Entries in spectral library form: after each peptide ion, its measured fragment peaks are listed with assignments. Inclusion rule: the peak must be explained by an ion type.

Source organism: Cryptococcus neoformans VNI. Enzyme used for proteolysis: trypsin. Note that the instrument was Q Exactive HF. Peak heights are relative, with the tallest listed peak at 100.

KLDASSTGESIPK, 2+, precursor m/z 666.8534
70.066 [4] [P immonium] 84.081 [19] [K-17 immonium] 86.097 [9] [L/I immonium]
101.108 [5] [a1] 129.102 [55] [y1-18] 147.113 [3] [y1]
224.176 [2] [b2-18] 225.159 [2] [b2-17] 226.155 [11] [y2-18]
242.186 [10] [b2] 244.165 [100] [y2] 340.186 [1] [b3-17]
357.213 [10] [b3] 357.250 [2] [y3] 400.255 [2] [a4]
428.250 [4] [b4] 444.281 [5] [y4] 515.282 [2] [b5]
630.343 [1] [y6] 657.850 [3] [precursor-18(2+)] 658.344 [6] [precursor-17(2+)]
731.390 [1] [y7]
Posterior probability: 99%

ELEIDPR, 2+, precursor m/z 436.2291
70.066 [14] [P immonium] 84.045 [5] [E-18 immonium] 86.097 [71] [L/I immonium]
88.040 [1] [D immonium] 102.056 [16] [a1] 175.119 [7] [y1]
201.124 [7] [internal-ID-28] 215.139 [22] [a2] 225.124 [20] [b2-18]
229.118 [2] [internal-ID] 243.134 [7] [b2] 254.162 [1] [y2-18]
272.172 [100] [y2] 306.162 [1] [y5-18(2+)] 326.171 [2] [internal-IDP]
340.151 [6] [internal-EID-18] 354.166 [10] [b3-18] 358.162 [2] [internal-EID]
372.176 [3] [b3] 387.199 [11] [y3] 500.283 [7] [y4]
611.316 [3] [y5-18] 629.326 [9] [y5]
Posterior probability: 99%

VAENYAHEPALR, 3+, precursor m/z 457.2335
70.066 [10] [P immonium] 72.082 [100] [V immonium] 84.045 [1] [E-18 immonium]
86.097 [6] [L/I immonium] 102.056 [2] [E immonium] 110.072 [2] [H immonium]
136.076 [2] [Y immonium] 143.118 [28] [a2] 171.113 [18] [b2]
175.119 [4] [y1] 201.087 [3] [internal-AE] 226.083 [1] [internal-EN-18]
244.093 [3] [internal-EN] 315.130 [2] [internal-AEN] 349.150 [1] [internal-NYA]
361.702 [2] [y6(2+)] 478.749 [1] [y8(2+)] 535.772 [2] [y9(2+)]
585.336 [5] [y5] 591.288 [4] [y10-18(2+)] 600.294 [6] [y10(2+)]
600.796 [7] [y10(2+) M+1] 635.814 [10] [y11(2+)] 722.397 [4] [y6]
793.430 [2] [y7]
Posterior probability: 99%